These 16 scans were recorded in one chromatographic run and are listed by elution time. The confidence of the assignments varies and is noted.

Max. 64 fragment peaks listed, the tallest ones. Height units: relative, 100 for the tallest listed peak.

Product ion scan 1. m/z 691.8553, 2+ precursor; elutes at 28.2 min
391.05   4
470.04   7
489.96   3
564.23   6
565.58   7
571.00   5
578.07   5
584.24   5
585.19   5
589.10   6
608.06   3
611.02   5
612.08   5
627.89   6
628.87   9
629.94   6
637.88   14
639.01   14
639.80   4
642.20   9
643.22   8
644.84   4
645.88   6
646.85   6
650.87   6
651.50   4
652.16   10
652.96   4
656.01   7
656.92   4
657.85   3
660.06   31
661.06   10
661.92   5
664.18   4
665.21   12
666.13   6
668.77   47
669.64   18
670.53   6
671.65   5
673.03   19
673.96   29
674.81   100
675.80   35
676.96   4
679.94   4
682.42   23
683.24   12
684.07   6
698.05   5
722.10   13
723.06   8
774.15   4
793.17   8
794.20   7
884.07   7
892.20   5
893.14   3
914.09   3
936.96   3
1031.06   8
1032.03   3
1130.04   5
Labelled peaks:
  660.06 b7
  682.42 prec-18^2
  722.10 y8
  665.21 y7
  661.06 b7 M+1
  642.20 b7-18
  793.17 y9
  589.10 b6
  666.13 y7 M+1
  892.20 y10
  571.00 b6-18
  774.15 b9
  391.05 a4
  489.96 b5
  608.06 y6
  893.14 y10 M+1
Top hit: GTM(+15.99)LAVAGGSSTSVK at M+1, 50%
Measured neutral mass: 1381.696 Da (M+1 peak)

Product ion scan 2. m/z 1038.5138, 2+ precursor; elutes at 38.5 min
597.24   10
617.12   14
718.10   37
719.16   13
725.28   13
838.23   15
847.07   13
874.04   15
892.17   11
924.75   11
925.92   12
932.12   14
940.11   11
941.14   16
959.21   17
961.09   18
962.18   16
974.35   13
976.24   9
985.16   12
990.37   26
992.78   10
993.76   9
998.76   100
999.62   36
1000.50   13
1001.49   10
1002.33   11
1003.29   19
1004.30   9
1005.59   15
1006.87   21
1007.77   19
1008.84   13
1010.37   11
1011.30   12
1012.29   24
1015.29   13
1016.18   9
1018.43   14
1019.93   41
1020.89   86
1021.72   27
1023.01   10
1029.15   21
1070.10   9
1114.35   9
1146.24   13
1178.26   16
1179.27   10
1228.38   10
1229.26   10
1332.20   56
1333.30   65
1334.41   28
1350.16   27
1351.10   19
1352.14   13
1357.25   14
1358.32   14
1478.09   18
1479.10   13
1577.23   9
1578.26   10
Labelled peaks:
  1333.30 y12-17
  718.10 y6
  1334.41 y12-17 M+1
  1350.16 y12
  1351.10 y12 M+1
  961.09 y8
  1357.25 b13
  1358.32 b13 M+1
  617.12 y5
  719.16 y6 M+1
  1146.24 y10
  725.28 b7
  847.07 y7
  924.75 y17^2
  1228.38 b12
  597.24 b6
  1229.26 b12 M+1
  1114.35 b11
Top hit: ILTAVVQGM(+15.99)NANETNNDVR at M+1, 99%
Theoretical neutral mass: 2074.0113 Da | Measured neutral mass: 2075.013 Da (M+1 peak) | Stretches of unproven order: T3-V6, G8-M9, N10-A11, N15-R19

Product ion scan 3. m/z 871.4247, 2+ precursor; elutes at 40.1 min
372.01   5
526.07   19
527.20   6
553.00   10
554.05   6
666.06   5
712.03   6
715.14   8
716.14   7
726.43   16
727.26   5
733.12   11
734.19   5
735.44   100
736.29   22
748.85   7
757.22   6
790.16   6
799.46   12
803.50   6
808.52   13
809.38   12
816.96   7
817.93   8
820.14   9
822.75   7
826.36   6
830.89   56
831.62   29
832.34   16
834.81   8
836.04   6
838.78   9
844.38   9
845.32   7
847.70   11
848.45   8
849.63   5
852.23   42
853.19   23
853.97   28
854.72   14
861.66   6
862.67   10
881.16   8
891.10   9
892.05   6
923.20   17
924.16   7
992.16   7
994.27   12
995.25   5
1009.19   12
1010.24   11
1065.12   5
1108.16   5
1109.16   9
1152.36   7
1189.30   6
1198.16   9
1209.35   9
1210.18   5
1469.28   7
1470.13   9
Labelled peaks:
  735.44 y13^2
  799.46 y14^2
  1009.19 y9
  733.12 b7
  553.00 y5
  1209.35 y11
  715.14 b7-18
  881.16 y8
  992.16 y9-17
  1189.30 b11
  790.16 y14-18^2
  372.01 y4-18
  666.06 y6
  734.19 b7 M+1
  1210.18 y11 M+1
Top hit: SGQPYTVQTNIYAN(+0.98)GK, 90%
Theoretical neutral mass: 1740.8319 Da | Measured neutral mass: 1740.835 Da | Stretches of unproven order: S1-G2, P4-Y5, T6-V7, T9-N10, Y12-K16

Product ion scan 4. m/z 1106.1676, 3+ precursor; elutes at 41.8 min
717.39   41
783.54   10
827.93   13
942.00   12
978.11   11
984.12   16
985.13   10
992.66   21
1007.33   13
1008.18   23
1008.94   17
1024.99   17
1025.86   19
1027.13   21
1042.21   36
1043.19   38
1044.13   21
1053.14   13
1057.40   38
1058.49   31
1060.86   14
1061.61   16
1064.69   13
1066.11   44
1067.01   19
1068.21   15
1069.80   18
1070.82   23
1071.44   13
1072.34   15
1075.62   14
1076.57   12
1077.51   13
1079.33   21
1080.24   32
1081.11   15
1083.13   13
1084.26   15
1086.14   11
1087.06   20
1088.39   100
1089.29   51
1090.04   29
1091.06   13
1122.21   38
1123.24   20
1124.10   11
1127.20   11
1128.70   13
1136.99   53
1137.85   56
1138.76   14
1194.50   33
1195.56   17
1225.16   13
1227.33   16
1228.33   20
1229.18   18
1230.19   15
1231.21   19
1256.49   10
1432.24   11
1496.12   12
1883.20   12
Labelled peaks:
  1137.85 y21^2
  717.39 y13^2
  1194.50 y22^2
  1024.99 y19^2
  942.00 b18^2
Top hit: QAEAAESQLNPQADDENAPQVN(+0.98)SSVETETNK at M+1, 20% / QAEAAESQLNPQADDENAPQVNSSVETETN(+0.98)K at M+1, 10%
Measured neutral mass: 3315.481 Da (M+1 peak)

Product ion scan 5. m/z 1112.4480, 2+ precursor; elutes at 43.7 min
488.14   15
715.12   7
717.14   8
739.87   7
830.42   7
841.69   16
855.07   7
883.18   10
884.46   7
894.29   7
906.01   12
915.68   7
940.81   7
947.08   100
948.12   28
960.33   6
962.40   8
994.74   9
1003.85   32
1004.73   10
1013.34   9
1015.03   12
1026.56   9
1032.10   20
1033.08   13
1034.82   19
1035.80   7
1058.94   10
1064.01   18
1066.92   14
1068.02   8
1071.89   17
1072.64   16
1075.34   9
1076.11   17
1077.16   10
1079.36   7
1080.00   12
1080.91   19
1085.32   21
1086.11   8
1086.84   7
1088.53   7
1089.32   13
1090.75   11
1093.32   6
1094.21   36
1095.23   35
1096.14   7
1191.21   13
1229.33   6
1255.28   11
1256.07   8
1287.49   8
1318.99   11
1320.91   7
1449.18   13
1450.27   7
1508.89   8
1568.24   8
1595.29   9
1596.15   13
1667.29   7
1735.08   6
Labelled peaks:
  947.08 y16^2
  1003.85 y17^2
  488.14 y4
  1075.34 y9
  960.33 y8
Top hit: SENPEAM(+15.99)EEDDEDEVAEIR at M+1, 65%
Measured neutral mass: 2222.881 Da (M+1 peak)

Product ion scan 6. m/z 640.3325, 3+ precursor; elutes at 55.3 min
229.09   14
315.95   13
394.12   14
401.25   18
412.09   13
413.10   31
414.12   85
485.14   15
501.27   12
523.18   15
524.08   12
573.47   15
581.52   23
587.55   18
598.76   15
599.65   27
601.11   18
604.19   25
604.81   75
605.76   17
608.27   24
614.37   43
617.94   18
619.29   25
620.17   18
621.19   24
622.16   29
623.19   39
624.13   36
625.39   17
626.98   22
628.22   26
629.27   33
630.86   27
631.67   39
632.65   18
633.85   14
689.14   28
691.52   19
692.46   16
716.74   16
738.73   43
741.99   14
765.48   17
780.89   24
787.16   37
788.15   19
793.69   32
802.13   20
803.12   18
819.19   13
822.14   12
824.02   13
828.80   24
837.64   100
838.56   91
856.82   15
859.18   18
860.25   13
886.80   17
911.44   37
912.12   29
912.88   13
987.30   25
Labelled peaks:
  837.64 y14^2 or b14^2
  738.73 y12^2
  911.44 y15^2
  787.16 y6
  604.19 b5
  987.30 y8
  780.89 b13^2
  802.13 y13^2 or b7-17
  788.15 y6 M+1
  886.80 b15^2
  716.74 b12^2
  819.19 b7
  315.95 b3
Top hit: PFAQC(+57.02)QSLSIYHQLVK, 99%
Theoretical neutral mass: 1917.9771 Da | Measured neutral mass: 1917.976 Da | Stretches of unproven order: F2-A3, Q6-S7, S9-I10, Y11-H12, L14-V15

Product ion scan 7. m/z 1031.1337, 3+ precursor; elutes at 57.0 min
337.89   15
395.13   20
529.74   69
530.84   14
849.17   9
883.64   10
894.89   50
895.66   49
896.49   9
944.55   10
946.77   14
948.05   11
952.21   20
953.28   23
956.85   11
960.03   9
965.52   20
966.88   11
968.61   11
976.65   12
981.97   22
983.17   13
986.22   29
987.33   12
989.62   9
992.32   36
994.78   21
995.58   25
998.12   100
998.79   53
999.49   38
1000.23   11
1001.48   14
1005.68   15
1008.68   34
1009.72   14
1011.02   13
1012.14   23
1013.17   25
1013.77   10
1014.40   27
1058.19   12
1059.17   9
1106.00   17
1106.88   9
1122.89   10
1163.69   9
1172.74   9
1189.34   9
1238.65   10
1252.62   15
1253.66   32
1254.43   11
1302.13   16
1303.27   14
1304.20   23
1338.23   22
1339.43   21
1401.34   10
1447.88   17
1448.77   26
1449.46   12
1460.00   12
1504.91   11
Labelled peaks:
  998.12 y28^3
  529.74 y9^2
  894.89 y17^2
  992.32 y28-18^3
  1008.68 b20-18^2 or y19^2
  1338.23 y25^2
  337.89 y5^2
  1001.48 y8
  1122.89 y21^2
  1172.74 y10 or y22^2
Top hit: VPGYGLC(+57.02)TNIIN(+0.98)GGVEC(+57.02)GGNGPDDRVEDR, 55% / VPGYGLC(+57.02)TNIINGGVEC(+57.02)GGN(+0.98)GPDDRVEDR, 30% / VPGYGLC(+57.02)TN(+0.98)IINGGVEC(+57.02)GGNGPDDRVEDR, 5%
Positional isomers that this scan does not fully resolve.
Measured neutral mass: 3090.379 Da

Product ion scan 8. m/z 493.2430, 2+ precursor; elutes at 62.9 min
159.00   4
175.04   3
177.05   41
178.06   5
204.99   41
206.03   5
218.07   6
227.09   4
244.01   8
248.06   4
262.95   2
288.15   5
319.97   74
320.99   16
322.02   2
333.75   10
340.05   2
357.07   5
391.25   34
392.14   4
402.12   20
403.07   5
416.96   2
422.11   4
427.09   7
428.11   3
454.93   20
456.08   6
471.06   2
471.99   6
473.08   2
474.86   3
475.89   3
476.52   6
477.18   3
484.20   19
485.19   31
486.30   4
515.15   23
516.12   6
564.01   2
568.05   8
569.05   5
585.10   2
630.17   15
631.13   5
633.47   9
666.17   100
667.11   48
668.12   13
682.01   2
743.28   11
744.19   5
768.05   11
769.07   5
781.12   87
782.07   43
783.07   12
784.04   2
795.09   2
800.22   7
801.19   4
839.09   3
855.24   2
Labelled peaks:
  666.17 y6
  781.12 y7
  319.97 b3
  667.11 y6 M+1
  782.07 y7 M+1
  177.05 a2
  204.99 b2
  391.25 y7^2
  485.19 prec-17^2
  484.20 prec-18^2
  768.05 b7
  333.75 y6^2
  218.07 y2
  769.07 b7 M+1
  422.11 y4
  839.09 b8
  416.96 b4
  564.01 b5
Top hit: GFDPFGFAK, 98%
Theoretical neutral mass: 984.4705 Da | Measured neutral mass: 984.471 Da | Stretches of unproven order: G1-F2, G6-F7

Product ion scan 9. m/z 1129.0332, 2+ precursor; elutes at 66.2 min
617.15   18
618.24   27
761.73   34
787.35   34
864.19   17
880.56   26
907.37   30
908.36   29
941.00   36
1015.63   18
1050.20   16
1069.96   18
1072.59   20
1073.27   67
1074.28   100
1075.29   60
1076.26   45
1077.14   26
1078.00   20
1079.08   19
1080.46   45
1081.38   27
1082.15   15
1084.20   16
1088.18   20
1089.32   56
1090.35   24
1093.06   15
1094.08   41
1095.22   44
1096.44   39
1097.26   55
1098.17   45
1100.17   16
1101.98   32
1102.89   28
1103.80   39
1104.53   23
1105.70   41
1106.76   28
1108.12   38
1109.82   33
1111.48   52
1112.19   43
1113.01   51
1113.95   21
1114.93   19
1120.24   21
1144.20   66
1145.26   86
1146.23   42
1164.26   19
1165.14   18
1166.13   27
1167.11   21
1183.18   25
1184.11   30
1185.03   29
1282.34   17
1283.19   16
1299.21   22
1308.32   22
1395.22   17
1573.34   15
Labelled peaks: none
Top hit: no confident match
Measured neutral mass: 2256.052 Da

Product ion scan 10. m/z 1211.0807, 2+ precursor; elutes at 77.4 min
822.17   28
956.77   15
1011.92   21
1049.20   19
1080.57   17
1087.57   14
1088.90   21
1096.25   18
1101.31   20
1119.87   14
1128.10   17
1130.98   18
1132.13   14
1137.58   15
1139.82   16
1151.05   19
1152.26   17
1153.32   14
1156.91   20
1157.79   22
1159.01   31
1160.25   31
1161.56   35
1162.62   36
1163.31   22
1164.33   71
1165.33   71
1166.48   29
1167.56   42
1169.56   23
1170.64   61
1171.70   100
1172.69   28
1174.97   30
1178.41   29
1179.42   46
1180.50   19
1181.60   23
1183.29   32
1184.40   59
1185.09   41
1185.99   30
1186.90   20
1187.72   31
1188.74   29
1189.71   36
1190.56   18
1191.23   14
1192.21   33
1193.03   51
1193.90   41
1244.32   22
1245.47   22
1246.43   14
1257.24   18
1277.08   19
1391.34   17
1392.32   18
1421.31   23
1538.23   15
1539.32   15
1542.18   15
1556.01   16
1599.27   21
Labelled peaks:
  1164.33 y11
Top hit: DM(+15.99)LYNQTFNLDQVSFAAEGLK at M+1, 10% / DM(+15.99)LYNQTFNLDQVSFAAEGIK at M+1, 10% / ISQSTPAHGQC(+57.02)TPADQPGQRER, 5%
Measured neutral mass: 2420.147 Da (M+1 peak)

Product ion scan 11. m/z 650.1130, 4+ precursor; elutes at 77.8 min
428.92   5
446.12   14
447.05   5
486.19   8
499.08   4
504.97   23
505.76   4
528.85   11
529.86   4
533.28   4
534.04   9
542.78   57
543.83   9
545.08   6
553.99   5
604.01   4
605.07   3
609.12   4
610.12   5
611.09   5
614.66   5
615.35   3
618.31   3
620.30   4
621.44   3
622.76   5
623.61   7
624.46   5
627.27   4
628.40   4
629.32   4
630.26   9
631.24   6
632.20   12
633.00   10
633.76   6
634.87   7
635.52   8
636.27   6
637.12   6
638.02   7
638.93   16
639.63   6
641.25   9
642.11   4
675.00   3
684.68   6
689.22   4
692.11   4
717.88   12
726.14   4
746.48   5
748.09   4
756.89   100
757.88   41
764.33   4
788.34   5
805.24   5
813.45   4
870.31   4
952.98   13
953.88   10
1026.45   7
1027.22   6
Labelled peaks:
  756.89 y13^2
  542.78 b10^2 or y14^3
  504.97 y13^3
  446.12 y4
  952.98 b17^2
  717.88 b19^3
  447.05 y4 M+1
Top hit: SPPHIPEVNIPERPVLEFVSALR at M+1, 90%
Theoretical neutral mass: 2595.4173 Da | Measured neutral mass: 2596.423 Da (M+1 peak) | Stretches of unproven order: S1-I10, P11-E17, F18-V19, S20-R23

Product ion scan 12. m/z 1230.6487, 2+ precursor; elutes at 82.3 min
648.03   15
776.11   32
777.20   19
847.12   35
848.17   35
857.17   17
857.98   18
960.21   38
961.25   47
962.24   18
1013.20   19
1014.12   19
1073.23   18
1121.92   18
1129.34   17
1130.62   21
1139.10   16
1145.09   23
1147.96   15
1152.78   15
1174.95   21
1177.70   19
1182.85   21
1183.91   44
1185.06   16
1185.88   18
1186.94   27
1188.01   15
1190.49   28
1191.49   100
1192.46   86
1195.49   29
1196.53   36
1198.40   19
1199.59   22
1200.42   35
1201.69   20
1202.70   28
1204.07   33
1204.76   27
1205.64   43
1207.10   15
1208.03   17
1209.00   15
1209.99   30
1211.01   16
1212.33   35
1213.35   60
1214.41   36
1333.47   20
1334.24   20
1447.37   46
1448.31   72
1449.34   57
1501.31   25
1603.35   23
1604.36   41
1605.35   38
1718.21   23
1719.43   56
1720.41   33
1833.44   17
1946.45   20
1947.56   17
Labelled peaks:
  1447.37 y15
  960.21 y10
  847.12 y9
  776.11 y8
  1130.62 y23^2
  1013.20 b10
  777.20 y8 M+1
  1073.23 y11
  857.17 b8
Top hit: ISTNVNLDGVDTSAILAEATSAVAK, 70%
Measured neutral mass: 2459.283 Da

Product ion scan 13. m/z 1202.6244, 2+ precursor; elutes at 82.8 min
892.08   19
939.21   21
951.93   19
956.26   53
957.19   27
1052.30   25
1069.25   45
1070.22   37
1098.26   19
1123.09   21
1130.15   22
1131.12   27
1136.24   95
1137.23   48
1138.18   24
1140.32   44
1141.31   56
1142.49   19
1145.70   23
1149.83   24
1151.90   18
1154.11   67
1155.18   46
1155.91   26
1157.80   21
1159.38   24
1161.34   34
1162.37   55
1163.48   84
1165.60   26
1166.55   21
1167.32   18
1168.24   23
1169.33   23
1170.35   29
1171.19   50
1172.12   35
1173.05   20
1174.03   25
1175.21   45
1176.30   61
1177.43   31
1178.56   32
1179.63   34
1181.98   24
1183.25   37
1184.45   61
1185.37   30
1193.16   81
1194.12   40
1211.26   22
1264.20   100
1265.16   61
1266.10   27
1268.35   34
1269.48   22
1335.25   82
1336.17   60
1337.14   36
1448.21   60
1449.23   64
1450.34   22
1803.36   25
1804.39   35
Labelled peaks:
  1264.20 y13
  1136.24 y11
  1335.25 y14
  1193.16 y12
  1449.23 y15 M+1
  1265.16 y13 M+1
  1448.21 y15
  1336.17 y14 M+1
  956.26 b10
  1137.23 y11 M+1
  1069.25 b11
  1140.32 b12
  1194.12 y12 M+1
  1070.22 b11 M+1
  1268.35 b14
  957.19 b10 M+1
  1052.30 b11-17
  1269.48 b14 M+1
  1211.26 b13
  939.21 b10-17
  1157.80 y24-18^2
  892.08 y9
  951.93 y20^2
Top hit: AIGFIVGANILAAGPFSGGSM(+15.99)NPAR, 60%
Measured neutral mass: 2403.234 Da

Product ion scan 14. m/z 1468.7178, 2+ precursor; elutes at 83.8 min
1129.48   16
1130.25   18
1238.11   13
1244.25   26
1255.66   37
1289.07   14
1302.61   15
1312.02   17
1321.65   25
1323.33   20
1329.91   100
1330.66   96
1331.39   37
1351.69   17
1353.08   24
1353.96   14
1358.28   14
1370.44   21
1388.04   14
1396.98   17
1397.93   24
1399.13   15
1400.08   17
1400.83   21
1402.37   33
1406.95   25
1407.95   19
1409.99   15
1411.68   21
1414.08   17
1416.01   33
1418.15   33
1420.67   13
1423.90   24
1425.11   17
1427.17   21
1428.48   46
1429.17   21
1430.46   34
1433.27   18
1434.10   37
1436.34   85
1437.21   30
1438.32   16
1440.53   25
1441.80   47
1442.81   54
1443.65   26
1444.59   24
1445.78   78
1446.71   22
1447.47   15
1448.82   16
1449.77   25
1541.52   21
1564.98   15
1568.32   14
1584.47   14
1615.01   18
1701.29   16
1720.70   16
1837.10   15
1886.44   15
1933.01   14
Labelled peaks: none
Top hit: unidentified
Measured neutral mass: 2935.421 Da

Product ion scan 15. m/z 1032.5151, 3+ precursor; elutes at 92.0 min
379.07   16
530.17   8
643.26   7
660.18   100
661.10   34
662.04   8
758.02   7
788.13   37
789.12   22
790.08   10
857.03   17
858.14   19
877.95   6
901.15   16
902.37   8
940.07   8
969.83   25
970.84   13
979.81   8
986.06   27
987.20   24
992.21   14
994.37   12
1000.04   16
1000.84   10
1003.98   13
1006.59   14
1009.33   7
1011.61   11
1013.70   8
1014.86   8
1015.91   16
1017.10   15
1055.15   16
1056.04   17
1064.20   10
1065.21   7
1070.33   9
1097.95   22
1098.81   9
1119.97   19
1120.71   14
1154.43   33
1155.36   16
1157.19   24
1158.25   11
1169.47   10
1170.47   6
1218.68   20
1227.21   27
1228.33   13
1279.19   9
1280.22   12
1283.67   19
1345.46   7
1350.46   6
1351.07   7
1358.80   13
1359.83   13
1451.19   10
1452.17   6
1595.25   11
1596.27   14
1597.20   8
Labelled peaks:
  660.18 y6
  788.13 y7
  661.10 y6 M+1
  1154.43 b21^2
  1227.21 y10 or y22^2
  986.06 b9
  969.83 y17^2
  1157.19 b11
  789.12 y7 M+1
  1097.95 b20^2
  1119.97 y20^2
  1283.67 y23^2
  857.03 b8
  901.15 y8
  379.07 y3
  1055.15 y19^2
  1358.80 b25^2
  1158.25 b11 M+1
  1169.47 y21^2
  1064.20 y9
  758.02 b7
  1065.21 y9 M+1
Top hit: DSDLVLDVEGNPLEVGSEYYIQPAIGFR, 90%
Theoretical neutral mass: 3094.5135 Da | Measured neutral mass: 3094.523 Da | Termini: one end was not made by the enzyme | Stretches of unproven order: D1-V5, L6-D7, G10-N11, P12-Y19, P23-I25, G26-R28

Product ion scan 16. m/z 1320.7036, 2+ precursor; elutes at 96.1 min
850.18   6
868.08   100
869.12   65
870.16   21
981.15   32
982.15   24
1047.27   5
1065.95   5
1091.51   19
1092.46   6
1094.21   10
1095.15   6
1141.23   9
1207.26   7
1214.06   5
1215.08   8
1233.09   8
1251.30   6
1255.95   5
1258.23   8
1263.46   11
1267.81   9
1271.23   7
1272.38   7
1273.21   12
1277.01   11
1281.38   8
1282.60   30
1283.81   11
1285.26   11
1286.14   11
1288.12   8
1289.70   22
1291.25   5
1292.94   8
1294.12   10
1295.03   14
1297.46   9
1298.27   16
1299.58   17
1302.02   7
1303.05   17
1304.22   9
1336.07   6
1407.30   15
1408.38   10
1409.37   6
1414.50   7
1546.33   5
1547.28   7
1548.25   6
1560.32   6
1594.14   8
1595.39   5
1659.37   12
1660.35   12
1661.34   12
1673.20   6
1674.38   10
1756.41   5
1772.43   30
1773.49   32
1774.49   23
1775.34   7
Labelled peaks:
  868.08 y8
  869.12 y8 M+1
  981.15 y9
  982.15 y9 M+1
  1091.51 y20^2
  1407.30 y13
  1094.21 y10
  1408.38 y13 M+1
  1207.26 y11
  850.18 y8-18
  1095.15 y10 M+1
  1047.27 b9
Top hit: VIFVPDYNVSVAELLIPASELSQH, 65%
Measured neutral mass: 2639.393 Da

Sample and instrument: Peptides were generated by digestion with trypsin. Peptides were fragmented with CID. Fragment tolerance: 0.5 m/z.